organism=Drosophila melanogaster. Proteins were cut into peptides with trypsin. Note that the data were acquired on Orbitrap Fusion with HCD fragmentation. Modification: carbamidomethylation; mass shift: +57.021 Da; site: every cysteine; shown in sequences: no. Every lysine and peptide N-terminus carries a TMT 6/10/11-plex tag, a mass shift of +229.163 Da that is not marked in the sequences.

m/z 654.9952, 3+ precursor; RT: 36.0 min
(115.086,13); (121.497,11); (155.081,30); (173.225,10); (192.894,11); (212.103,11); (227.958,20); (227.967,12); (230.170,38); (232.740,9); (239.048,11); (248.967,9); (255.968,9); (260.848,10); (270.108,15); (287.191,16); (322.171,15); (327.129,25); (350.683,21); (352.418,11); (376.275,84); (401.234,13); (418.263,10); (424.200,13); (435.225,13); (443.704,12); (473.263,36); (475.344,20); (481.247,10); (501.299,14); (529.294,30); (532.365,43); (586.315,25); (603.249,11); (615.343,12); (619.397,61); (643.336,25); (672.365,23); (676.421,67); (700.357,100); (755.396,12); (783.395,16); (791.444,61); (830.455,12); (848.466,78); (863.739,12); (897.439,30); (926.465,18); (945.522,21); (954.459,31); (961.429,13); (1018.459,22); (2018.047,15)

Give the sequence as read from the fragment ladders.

With a charge of 3+, the precursor at m/z 654.9952 amounts to 1961.964 Da as a neutral molecule.

y ladder, read from the C-terminal end, beginning with water plus a proton (19.018):
y1 376.275: +357.257 = K(+229.16)
y2 475.344: +99.069 = V
y3 532.365: +57.021 = G
y4 619.397: +87.032 = S
y5 676.421: +57.024 = G
y6 791.444: +115.023 = maybe D
y7 848.466: +57.022 = G
y8 945.522: +97.056 = P
Spacing between the final y ion and MH+: 1017.45 = an unassigned stretch

b ladder as read from the N-terminus, with a proton (1.007) as the base:
b1 287.191: +286.184 = G with the terminal +229.16
b? 401.234: +114.043 = maybe N, or G + G
b? 529.294: +128.060 = Q
b? 586.315: +57.021 = G
b? 643.336: +57.021 = G
b? 700.357: +57.021 = G
b? 961.429: +261.072 = maybe C(+57.02) + T, or M(+15.99) + N; order not shown
b? 1018.459: +57.030 = G

Together the steps give G{114.043}QGGG{261.072}GPG{115.023}GSGVK, with each open stretch written as its mass.

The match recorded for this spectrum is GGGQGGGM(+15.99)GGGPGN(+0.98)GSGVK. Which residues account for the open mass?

Gap 114.043 -> GG (114.043)
Gap 261.072 -> M(+15.99)GG (261.078)
Gap 115.023 -> N(+0.98) (115.027)
Calculated mass 1961.963 Da; observed 1961.964 Da.

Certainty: 99%
Fragment ions:
  376.275 y1
  475.344 y2
  532.365 y3
  619.397 y4
  676.421 y5
  791.444 y6
  848.466 y7
  945.522 y8
  473.263 y8²⁺
  287.191 b1
  401.234 b3
  529.294 b4
  586.315 b5
  643.336 b6
  700.357 b7
  961.429 b10
  1018.459 b11
  830.455 y7-H2O
  783.395 b8-CH4SO
  897.439 b10-CH4SO
  954.459 b11-CH4SO
  501.299 a4
  615.343 a6
  672.365 a7
  155.081 int(GP)
  212.103 int(GGP)
  270.108 int(PGN(+0.98))
  327.129 int(GPGN(+0.98))
  230.170 tag ion